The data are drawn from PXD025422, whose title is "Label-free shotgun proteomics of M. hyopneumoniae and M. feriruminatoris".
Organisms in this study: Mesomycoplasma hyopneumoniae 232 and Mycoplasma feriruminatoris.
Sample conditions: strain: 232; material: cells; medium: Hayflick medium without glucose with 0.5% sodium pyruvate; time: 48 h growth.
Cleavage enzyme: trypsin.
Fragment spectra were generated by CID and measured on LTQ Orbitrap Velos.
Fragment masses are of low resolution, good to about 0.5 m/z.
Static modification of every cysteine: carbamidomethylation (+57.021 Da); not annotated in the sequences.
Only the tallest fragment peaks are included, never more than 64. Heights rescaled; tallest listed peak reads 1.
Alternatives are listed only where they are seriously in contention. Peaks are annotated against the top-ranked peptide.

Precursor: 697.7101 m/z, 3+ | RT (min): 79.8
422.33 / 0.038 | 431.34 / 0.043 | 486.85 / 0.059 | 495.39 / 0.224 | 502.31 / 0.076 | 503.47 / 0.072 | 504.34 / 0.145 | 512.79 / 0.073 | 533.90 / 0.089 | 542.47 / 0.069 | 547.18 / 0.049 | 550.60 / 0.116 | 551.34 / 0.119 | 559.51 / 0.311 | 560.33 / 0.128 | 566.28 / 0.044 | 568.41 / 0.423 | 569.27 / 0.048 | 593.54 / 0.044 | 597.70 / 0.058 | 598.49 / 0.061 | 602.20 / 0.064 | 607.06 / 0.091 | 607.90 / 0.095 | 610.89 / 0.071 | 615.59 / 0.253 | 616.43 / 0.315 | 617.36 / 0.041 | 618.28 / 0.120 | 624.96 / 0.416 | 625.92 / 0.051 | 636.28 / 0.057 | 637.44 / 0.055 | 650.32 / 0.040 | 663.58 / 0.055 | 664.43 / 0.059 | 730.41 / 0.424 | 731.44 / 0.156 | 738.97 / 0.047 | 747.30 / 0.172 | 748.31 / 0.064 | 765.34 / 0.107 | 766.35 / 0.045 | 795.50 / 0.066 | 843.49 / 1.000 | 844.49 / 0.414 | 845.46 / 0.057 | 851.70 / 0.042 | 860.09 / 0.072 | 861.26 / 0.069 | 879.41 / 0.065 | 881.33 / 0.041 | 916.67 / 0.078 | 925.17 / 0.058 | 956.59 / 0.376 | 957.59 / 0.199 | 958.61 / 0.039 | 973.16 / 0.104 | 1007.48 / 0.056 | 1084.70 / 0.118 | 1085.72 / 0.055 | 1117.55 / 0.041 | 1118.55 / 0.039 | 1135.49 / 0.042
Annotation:
| m/z | ion |
|---|---|
| 502.31 | y4 |
| 730.41 | y6 +DL |
| 843.49 | y7 +L |
| 956.59 | y8 +I |
| 1084.70 | y9 +Q |
| 607.06 | y10^2 +Q |
| 925.17 | y16^2 |
| 636.28 | b6 |
| 765.34 | b7 +E |
| 879.41 | b8 +N |
| 1007.48 | b9 +Q |
| 504.34 | b9^2 |
| 1135.49 | b10 +Q |
| 568.41 | b10^2 |
| 624.96 | b11^2 +I |
| 738.97 | b13^2 +LD |
| 795.50 | b14^2 +L |
| 860.09 | b15^2 +E |
| 973.16 | b17^2 +II |
| 533.90 | y9-H2O^2 |
| 618.28 | b6-H2O |
| 747.30 | b7-H2O |
| 495.39 | b9-H2O^2 |
| 559.51 | b10-H2O^2 |
| 615.59 | y5 or b11-H2O^2 |
| 731.44 | y6 13C |
| 766.35 | b7 13C |
| 844.49 | y7 13C |
| 957.59 | y8 13C |
| 1085.72 | y9 13C |
First choice: EIGHQAENQQILDLEIIK [0.99]
PTMs: none
Molecular formula: C91H151N25O31
Backbone bonds with an ion: 12 of 17
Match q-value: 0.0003
Protein: Fructose-bisphosphate aldolase (mhp589, Q5ZZW8)
Taxon: Mesomycoplasma hyopneumoniae
Neutral mass: 2090.108 Da
Order not fixed by the main ion series: E1-I2, G3-A6